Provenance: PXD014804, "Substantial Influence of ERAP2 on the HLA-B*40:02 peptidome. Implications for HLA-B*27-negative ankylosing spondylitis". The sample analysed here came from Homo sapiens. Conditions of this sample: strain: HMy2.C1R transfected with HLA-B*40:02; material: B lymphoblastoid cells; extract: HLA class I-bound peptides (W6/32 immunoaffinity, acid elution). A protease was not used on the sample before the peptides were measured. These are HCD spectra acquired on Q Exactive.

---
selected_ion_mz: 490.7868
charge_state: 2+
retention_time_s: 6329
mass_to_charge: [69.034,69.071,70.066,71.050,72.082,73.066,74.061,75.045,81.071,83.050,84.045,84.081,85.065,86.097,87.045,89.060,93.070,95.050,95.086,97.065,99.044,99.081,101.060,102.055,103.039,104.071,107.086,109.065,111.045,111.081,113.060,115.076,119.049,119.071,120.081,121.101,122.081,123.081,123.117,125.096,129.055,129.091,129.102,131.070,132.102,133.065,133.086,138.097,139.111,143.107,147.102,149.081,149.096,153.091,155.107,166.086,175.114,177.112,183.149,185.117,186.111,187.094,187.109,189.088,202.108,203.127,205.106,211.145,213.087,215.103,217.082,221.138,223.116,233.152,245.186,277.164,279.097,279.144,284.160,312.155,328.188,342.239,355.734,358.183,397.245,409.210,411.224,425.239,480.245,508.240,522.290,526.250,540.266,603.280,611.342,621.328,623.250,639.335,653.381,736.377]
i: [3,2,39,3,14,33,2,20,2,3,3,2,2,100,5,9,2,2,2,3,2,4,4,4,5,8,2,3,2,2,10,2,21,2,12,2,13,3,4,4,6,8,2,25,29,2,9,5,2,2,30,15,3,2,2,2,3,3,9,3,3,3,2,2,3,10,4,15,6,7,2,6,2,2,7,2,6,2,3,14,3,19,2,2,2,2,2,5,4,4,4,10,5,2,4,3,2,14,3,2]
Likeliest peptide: VDIPDVPLL (confidence 0.65) or VDPVLDPLL (confidence 0.35)
Annotation, taking the likeliest candidate: imm P (70.066) | imm V (72.082) | imm L/I (86.097) | y(1) (132.102) | a(2) (187.109) | b(2) (215.103) | y(2) (245.186) | int PDV (312.155) | b(3) (328.188) | y(3) (342.239) | a(4) (397.245) | int PDVP (409.210) | b(4) (425.239) | int PDVPL (522.290) | b(5) (540.266) | a(6) (611.342) | b(6)-H2O (621.328) | b(6) (639.335) | y(6) (653.381)